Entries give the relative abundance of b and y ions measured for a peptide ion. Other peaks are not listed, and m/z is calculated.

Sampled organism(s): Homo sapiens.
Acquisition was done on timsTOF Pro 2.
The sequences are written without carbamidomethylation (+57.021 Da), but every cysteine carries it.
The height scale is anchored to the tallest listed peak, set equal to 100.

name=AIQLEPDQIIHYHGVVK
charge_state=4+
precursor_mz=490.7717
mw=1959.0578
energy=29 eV
'402.271' '66.7' y4
'420.230' '76.9' y7++
'426.271' '76.3' b4
'539.330' '96.6' y5
'597.343' '97.2' y10++
'654.857' '100.0' y11++
'702.393' '38.4' y6
'703.383' '79.6' y12++
'824.446' '67.2' y14++
'839.452' '59.3' y7
'952.536' '54.2' y8
'1065.620' '44.6' y9

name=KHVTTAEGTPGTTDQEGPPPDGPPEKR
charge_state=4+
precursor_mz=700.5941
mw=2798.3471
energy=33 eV
'303.214' '22.7' y2
'319.685' '80.5' b6++
'342.195' '48.4' y6++
'365.230' '100.0' b3
'384.206' '82.3' b7++
'412.717' '56.3' b8++
'463.241' '64.6' b9++
'496.762' '68.6' y9++
'529.309' '72.2' y4
'545.288' '30.0' y10++
'567.325' '64.3' b5
'573.799' '52.0' y11++
'626.362' '39.7' y5
'638.320' '49.1' y12++
'638.362' '35.7' b6
'683.383' '67.9' y6
'702.349' '48.0' y13++
'759.863' '70.4' y14++
'762.868' '56.3' b15++
'767.405' '49.8' b7
'798.410' '7.6' y7
'810.387' '48.4' y15++
'824.426' '45.5' b8
'827.389' '65.7' b16++
'860.910' '53.4' y16++
'889.421' '54.5' y17++
'895.463' '28.1' y8
'925.474' '22.0' b9
'937.948' '84.5' y18++
'992.516' '48.7' y9
'1016.982' '45.8' y20++
'1081.503' '41.5' y21++
'1089.569' '7.9' y10
'1146.590' '52.0' y11
'1275.633' '29.6' y12

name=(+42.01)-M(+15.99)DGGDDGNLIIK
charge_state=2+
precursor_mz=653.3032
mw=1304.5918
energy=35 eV
'260.197' '71.3' y2
'305.080' '67.8' b2
'373.281' '100.0' y3
'486.365' '44.1' y4
'600.408' '44.1' y5
'657.429' '66.8' y6
'772.456' '20.8' y7
'887.483' '46.5' y8
'933.325' '57.9' b9
'944.505' '55.5' y9
'1001.526' '50.0' y10
'1116.553' '45.0' y11

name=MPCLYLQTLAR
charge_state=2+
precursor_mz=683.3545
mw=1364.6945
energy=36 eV
'389.131' '61.1' b3
'460.288' '60.0' y4
'588.346' '57.4' y5
'665.279' '100.0' b5
'701.430' '52.8' y6
'864.494' '26.4' y7
'977.578' '49.4' y8
'1137.609' '31.3' y9

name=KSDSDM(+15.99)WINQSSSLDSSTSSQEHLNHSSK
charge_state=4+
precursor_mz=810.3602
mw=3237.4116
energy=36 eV
'321.177' '49.0' y3
'331.161' '55.2' b3
'433.671' '58.0' b7++
'458.236' '47.2' y4
'490.213' '56.6' b8++
'533.220' '34.7' b5
'547.235' '64.9' b9++
'583.781' '58.7' y10++
'611.264' '90.6' b10++
'627.297' '43.8' y11++
'654.780' '55.2' b11++
'677.821' '3.8' y12++
'680.256' '22.2' b6
'685.363' '34.7' y6
'721.337' '63.9' y13++
'764.853' '59.0' y14++
'822.366' '72.9' y15++
'822.422' '50.0' y7
'866.335' '80.2' b7
'878.908' '36.8' y16++
'922.424' '24.0' y17++
'965.940' '51.0' y18++
'979.419' '23.6' b8
'1009.456' '100.0' y19++
'1073.486' '34.7' y20++
'1093.462' '47.2' b9
'1130.507' '29.5' y21++
'1166.555' '48.6' y10
'1308.552' '30.6' b11
'1595.701' '12.5' b14

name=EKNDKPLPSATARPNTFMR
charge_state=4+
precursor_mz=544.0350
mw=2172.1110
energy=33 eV
'308.158' '23.8' b5++
'372.188' '15.9' b3
'453.228' '20.3' y3
'487.215' '13.6' b4
'547.282' '5.6' y9++
'554.276' '9.2' y4
'582.801' '25.2' y10++
'615.310' '13.9' b5
'626.317' '100.0' y11++
'626.830' '33.3' b12++
'668.318' '12.9' y5
'674.843' '58.5' y12++
'731.385' '20.2' y13++
'765.371' '38.6' y6
'779.912' '23.8' y14++
'825.446' '9.4' b7
'860.952' '21.3' b16++
'901.473' '14.4' y16++

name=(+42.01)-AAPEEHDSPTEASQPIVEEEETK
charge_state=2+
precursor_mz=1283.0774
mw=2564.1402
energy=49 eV
'377.203' '100.0' y3
'635.288' '94.6' y5
'1073.536' '83.1' y9
'1277.528' '69.2' b12
'1492.619' '44.6' b14

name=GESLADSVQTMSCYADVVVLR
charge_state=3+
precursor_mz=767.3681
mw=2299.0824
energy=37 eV
'288.203' '53.0' y2
'387.187' '65.7' b4
'387.271' '46.5' y3
'486.340' '100.0' y4
'573.251' '43.0' b6
'585.408' '46.9' y5
'700.435' '44.8' y6
'707.347' '75.6' y12++
'759.352' '40.0' b8
'771.472' '66.1' y7
'887.411' '47.4' b9
'934.536' '50.9' y8
'988.458' '45.7' b10
'1094.566' '34.8' y9
'1181.598' '52.2' y10

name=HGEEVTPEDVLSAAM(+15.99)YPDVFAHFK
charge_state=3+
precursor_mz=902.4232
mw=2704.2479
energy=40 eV
'294.181' '23.3' y2
'324.130' '29.7' b3
'431.240' '22.4' y3
'453.173' '24.4' b4
'480.751' '19.2' y8++
'497.709' '42.6' b9++
'502.277' '17.8' y4
'547.243' '71.2' b10++
'552.241' '43.3' b5
'562.282' '27.9' y9++
'603.786' '18.6' b11++
'635.800' '25.6' y10++
'647.302' '21.1' b12++
'649.346' '24.6' y5
'653.289' '100.0' b6
'671.318' '24.7' y11++
'682.820' '18.6' b13++
'706.837' '21.8' y12++
'718.339' '26.7' b14++
'748.414' '34.9' y6
'750.342' '19.4' b7
'750.353' '20.0' y13++
'791.856' '25.7' b15++
'806.895' '19.7' y14++
'856.429' '14.4' y15++
'863.441' '9.6' y7
'873.388' '18.6' b16++
'879.384' '24.2' b8
'913.943' '17.4' y16++
'960.494' '59.7' y8
'979.428' '9.9' b18++
'994.411' '43.3' b9
'1026.990' '23.5' y18++
'1028.962' '21.7' b19++
'1077.514' '13.6' y19++
'1093.480' '34.4' b10
'1123.557' '33.6' y9
'1138.015' '23.6' b21++
'1191.570' '12.6' y21++
'1206.544' '11.8' b22++
'1206.564' '21.7' b11
'1256.091' '17.9' y22++
'1270.593' '24.3' y10
'1284.602' '19.6' y23++
'1293.596' '9.7' b12
'1341.630' '7.8' y11
'1364.633' '8.6' b13
'1412.667' '8.2' y12
'1435.670' '9.0' b14
'1499.699' '13.1' y13

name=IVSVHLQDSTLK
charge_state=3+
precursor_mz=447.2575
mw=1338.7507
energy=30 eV
'260.197' '17.9' y2
'361.245' '23.8' y3
'448.277' '39.2' y4
'471.256' '100.0' y8++
'520.790' '39.2' y9++
'536.319' '28.3' b5
'563.304' '19.8' y5
'564.306' '30.8' y10++
'613.841' '35.2' y11++
'691.362' '28.9' y6
'804.446' '49.6' y7
'892.489' '15.4' b8
'941.505' '33.1' y8
'1080.568' '11.0' b10
'1127.605' '13.1' y10

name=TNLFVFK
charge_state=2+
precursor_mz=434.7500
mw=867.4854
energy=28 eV
'294.181' '83.0' y2
'329.182' '36.9' b3
'393.250' '96.2' y3
'476.250' '50.7' b4
'540.318' '95.3' y4
'653.402' '100.0' y5
'767.445' '21.7' y6

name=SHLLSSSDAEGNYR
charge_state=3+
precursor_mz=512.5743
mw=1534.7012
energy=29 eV
'338.182' '90.8' y2
'451.266' '83.7' b4
'452.225' '70.9' y3
'509.247' '86.5' y4
'625.330' '100.0' b6
'638.289' '60.3' y5
'709.326' '61.7' y6
'824.353' '74.5' y7
'827.389' '7.8' b8

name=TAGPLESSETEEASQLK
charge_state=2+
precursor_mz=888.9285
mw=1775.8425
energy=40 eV
'260.197' '42.1' y2
'327.166' '73.3' b4
'388.255' '38.9' y3
'440.250' '52.0' b5
'475.287' '54.1' y4
'546.325' '31.9' y5
'569.293' '100.0' b6
'656.325' '50.2' b7
'675.367' '23.5' y6
'743.357' '21.4' b8
'804.410' '47.7' y7
'872.400' '48.1' b9
'905.457' '44.9' y8
'1034.500' '24.6' y9
'1102.490' '41.1' b11
'1121.532' '44.2' y10
'1208.564' '54.7' y11
'1231.532' '21.8' b12
'1302.570' '39.3' b13
'1337.607' '36.8' y12
'1547.744' '29.5' y14
'1604.765' '10.2' y15
'1630.744' '23.5' b16

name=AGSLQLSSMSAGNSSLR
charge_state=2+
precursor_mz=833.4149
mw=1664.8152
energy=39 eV
'329.182' '94.9' b4
'457.241' '49.3' b5
'462.267' '36.4' y4
'570.325' '35.5' b6
'633.331' '87.1' y6
'657.357' '55.8' b7
'704.369' '23.0' y7
'744.389' '56.2' b8
'791.401' '56.2' y8
'875.429' '100.0' b9
'922.441' '72.4' y9
'962.461' '19.4' b10
'1009.473' '30.9' y10
'1033.498' '23.5' b11
'1096.505' '45.2' y11
'1209.589' '30.4' y12
'1337.648' '31.3' y13